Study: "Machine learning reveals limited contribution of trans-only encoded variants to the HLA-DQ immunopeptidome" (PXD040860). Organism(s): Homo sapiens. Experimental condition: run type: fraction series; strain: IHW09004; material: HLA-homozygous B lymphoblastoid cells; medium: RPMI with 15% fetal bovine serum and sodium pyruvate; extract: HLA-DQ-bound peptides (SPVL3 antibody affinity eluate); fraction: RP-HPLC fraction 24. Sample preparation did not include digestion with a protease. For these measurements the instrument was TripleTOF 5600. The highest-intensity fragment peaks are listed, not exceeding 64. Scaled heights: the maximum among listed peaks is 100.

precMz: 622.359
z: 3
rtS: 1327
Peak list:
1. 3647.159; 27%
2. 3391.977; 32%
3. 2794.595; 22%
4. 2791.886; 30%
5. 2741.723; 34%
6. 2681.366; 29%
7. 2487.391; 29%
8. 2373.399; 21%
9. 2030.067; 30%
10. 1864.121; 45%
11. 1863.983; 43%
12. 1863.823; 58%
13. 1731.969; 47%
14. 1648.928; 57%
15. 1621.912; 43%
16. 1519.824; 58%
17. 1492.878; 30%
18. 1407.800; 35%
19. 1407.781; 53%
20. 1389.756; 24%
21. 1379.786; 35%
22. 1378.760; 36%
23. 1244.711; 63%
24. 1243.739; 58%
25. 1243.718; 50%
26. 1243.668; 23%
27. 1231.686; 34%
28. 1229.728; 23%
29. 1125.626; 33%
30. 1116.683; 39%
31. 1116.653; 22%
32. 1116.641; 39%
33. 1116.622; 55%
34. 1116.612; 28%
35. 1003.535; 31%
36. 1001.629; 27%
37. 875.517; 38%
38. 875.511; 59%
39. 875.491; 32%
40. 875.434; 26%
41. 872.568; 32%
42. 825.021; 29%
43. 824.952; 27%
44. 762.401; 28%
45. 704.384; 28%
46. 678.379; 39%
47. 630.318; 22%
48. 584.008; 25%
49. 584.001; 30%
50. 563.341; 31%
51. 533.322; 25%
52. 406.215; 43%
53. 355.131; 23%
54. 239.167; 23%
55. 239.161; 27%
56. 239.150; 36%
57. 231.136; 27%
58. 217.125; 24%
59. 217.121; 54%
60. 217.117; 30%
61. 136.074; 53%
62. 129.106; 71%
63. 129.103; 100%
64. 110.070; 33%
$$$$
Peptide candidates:
* KLLRTLFEDAGYLKTP	almost certain
Elemental formula: C87H141N21O24
Taxon: Homo sapiens
Precursor neutral mass: 1864.055 Da
Stretches of unproven order: K1-F7, L13-K14
Peak identities:
m/z 136.074: immonium Y
m/z 217.117: y2
m/z 678.379: y6
m/z 704.384: b12^2
m/z 824.952: b14^2
m/z 872.568: b7
m/z 875.491: b15^2
m/z 1001.629: b8
m/z 1116.641: b9
m/z 1244.711: b11
m/z 1389.756: b12-18
m/z 1407.781: b12
m/z 1648.928: b14
m/z 1731.969: b15-18